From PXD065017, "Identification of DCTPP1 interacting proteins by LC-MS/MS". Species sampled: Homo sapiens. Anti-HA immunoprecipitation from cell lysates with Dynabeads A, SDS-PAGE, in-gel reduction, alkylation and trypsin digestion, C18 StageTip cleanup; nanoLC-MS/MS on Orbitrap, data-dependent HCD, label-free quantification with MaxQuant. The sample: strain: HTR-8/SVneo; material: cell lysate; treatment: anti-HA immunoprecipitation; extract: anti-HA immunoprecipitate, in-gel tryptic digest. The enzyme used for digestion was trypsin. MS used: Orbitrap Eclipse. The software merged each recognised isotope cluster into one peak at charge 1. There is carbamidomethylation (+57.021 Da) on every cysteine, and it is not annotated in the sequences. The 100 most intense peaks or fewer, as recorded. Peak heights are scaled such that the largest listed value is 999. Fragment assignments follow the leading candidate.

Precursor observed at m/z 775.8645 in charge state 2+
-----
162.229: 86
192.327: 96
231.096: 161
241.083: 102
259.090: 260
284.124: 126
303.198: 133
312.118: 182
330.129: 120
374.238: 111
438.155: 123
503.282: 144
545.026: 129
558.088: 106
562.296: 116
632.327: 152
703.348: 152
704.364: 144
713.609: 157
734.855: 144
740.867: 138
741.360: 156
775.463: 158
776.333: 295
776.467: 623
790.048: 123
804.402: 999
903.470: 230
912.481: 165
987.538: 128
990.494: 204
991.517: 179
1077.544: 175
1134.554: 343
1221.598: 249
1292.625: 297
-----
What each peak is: {"303.198": "y(2) +K(fo)K", "374.238": "y(3) +A", "503.282": "y(4) +E", "632.327": "y(5) +E", "703.348": "y(6) +A", "804.402": "y(7) +T", "903.470": "y(8) +V", "990.494": "y(9) +S", "1077.544": "y(10) +S", "1134.554": "y(11) +G", "1221.598": "y(12) +S", "1292.625": "y(13) +A", "259.090": "b(2) +EE", "330.129": "b(3) +A", "241.083": "b(2)-H2O", "312.118": "b(3)-H2O", "231.096": "a(2)"}
Suggested sequence: EEASGSSVTAEEAK(fo)K
How sure: 0.70
Other contenders: EEASGSSVTAEEAKK(fo) [0.20]